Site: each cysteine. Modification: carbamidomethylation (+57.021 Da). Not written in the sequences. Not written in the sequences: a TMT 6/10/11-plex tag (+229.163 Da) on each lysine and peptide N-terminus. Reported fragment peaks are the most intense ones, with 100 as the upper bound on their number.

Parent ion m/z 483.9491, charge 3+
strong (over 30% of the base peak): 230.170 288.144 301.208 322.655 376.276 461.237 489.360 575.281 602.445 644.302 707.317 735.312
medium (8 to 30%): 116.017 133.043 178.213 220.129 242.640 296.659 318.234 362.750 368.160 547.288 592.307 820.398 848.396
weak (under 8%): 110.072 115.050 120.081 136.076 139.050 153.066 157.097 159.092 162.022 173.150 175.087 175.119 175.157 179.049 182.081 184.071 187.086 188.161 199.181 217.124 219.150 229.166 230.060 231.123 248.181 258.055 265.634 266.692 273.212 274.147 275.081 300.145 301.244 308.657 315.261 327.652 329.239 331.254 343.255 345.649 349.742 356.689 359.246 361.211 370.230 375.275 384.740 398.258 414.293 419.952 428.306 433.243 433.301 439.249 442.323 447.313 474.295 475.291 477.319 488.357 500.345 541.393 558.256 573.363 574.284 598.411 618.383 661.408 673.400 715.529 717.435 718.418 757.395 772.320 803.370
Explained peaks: 133.043 (immonium C(cam)) | 230.170 (cleaved tag) | 273.212 (a1) | 275.081 (internal-CN) | 301.208 (b1) | 359.246 (y1-NH3) | 376.276 (y1) | 433.243 (a2) | 461.237 (b2) | 489.360 (y2) | 547.288 (a3) | 558.256 (b3-NH3) | 575.281 (b3) | 602.445 (y3) | 707.317 (a4) | 715.529 (y4) | 735.312 (b4) | 820.398 (a5) | 848.396 (b5)
Rank 1: ACNCLLLK
Reliability: very strong, 99%
Close rivals: none
PTMs: only the fixed ones
Molecular formula: C57[13C]8H114N14[15N]2O16S2
Calculated mass: 1448.8249 Da
Error: +0.4 ppm
Matched intensity: 56%
Bond coverage: 7 of 7
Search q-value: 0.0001
Residues whose order the peaks leave open: none

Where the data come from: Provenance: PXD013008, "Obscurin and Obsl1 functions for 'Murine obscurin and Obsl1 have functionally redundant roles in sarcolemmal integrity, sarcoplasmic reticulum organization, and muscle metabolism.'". Taxonomy: Mus musculus. Experimental condition: run type: fraction series; material: soleus muscle. Digestion of the proteins employed trypsin. Data were collected with HCD fragmentation on LTQ Orbitrap Elite.